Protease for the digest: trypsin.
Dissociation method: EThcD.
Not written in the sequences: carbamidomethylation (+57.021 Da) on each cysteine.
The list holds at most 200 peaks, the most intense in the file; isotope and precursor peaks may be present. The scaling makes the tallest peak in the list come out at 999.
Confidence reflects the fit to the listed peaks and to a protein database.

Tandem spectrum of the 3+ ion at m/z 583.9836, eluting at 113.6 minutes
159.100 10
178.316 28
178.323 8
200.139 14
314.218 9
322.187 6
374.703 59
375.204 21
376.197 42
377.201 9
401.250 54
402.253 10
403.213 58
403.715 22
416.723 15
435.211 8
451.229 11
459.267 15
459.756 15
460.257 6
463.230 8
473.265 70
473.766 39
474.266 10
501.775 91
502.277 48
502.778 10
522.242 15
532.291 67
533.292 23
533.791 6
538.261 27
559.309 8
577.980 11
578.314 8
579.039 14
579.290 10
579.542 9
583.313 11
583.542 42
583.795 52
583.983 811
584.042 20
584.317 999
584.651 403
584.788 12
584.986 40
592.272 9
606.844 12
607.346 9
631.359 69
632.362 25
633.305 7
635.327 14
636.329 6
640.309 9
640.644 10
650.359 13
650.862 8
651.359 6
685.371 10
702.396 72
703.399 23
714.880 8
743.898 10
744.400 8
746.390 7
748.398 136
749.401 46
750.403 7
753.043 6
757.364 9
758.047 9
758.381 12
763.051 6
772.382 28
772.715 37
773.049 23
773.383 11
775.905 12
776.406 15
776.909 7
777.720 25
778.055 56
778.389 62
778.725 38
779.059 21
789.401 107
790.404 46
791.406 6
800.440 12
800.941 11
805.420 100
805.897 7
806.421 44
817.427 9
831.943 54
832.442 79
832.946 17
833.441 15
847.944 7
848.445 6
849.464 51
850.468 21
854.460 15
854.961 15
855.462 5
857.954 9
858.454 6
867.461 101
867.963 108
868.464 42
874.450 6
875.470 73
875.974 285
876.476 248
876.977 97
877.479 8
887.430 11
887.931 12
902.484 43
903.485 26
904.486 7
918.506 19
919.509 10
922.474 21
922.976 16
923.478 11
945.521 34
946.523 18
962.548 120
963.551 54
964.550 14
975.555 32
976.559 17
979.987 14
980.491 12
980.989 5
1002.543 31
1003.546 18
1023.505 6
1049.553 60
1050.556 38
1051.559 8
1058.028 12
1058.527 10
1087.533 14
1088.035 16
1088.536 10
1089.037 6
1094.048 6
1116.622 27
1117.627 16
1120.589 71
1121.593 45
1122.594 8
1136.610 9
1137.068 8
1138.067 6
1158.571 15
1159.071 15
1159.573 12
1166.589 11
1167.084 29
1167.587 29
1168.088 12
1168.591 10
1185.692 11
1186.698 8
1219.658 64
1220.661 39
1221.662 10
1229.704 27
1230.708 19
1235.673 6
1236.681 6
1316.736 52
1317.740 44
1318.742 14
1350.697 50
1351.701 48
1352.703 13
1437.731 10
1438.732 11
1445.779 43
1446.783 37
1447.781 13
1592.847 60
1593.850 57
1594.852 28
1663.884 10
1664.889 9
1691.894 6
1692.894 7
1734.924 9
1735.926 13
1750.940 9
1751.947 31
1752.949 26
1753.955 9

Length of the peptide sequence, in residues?
16 residues in total.

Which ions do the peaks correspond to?
y2 322.19; y3 451.23; y4 538.26; y6 748.40; y6++ 374.70; y7 805.42; y7++ 403.21; y8 918.51; y8++ 459.76; y10 1136.61; y11 1235.67; y14++ 775.91; z1 159.10; z3 435.21; z4 522.24; z5 635.33; z7 789.40; z8 902.48; z9 1049.55; z10 1120.59; z11 1219.66; z12 1350.70; z13 1437.73; z15++ 831.94; b2 200.14; b7 685.37; b8 832.44; b8++ 416.72; b9 945.52; b9++ 473.27; b10 1002.54; b10++ 501.78; b12++ 606.84; b13++ 650.36; b14++ 714.88; c3 314.22; c4 401.25; c5 532.29; c6 631.36; c7 702.40; c9 962.55; c11 1116.62; c12 1229.70; c13 1316.74; c14 1445.78; c15 1592.85; z7+H 790.40; z9+H 1050.56; z10+H 1121.59; z11+H 1220.66; z12+H 1351.70; z13+H 1438.73; z15+H 1663.88; parent-H2O+++ 577.98; parent+++ 583.98; parent++ 875.47; internal PSMVAF 633.31; y6++ isotope 375.20; c4 isotope 402.25; y7++ isotope 403.72; y8++ isotope 460.26; b9++ isotope 473.77; b9++ 2nd isotope 474.27; b10++ isotope 502.28; b10++ 2nd isotope 502.78; c5 isotope 533.29; parent-H2O+++ isotope 578.31; parent+++ isotope 584.32; parent+++ 2nd isotope 584.65; parent+++ 3rd isotope 584.99; b12++ isotope 607.35; c6 isotope 632.36; z5 isotope 636.33; b13++ isotope 650.86; b13++ 2nd isotope 651.36; c7 isotope 703.40; y6 isotope 749.40; y6 2nd isotope 750.40; y14++ isotope 776.41; y14++ 2nd isotope 776.91; z7+H isotope 791.41; y7 isotope 806.42; b8 isotope 833.44; z8 isotope 903.49; z8 2nd isotope 904.49; y8 isotope 919.51; b9 isotope 946.52; c9 isotope 963.55; c9 2nd isotope 964.55; b10 isotope 1003.55; z9+H isotope 1051.56; c11 isotope 1117.63; z10+H isotope 1122.59; z11+H isotope 1221.66; c12 isotope 1230.71; y11 isotope 1236.68; c13 isotope 1317.74; c13 2nd isotope 1318.74; z12+H isotope 1352.70; c14 isotope 1446.78; c14 2nd isotope 1447.78; c15 isotope 1593.85; c15 2nd isotope 1594.85; z15+H isotope 1664.89

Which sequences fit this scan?
AKPSMVAFIGPLSEFR - 99%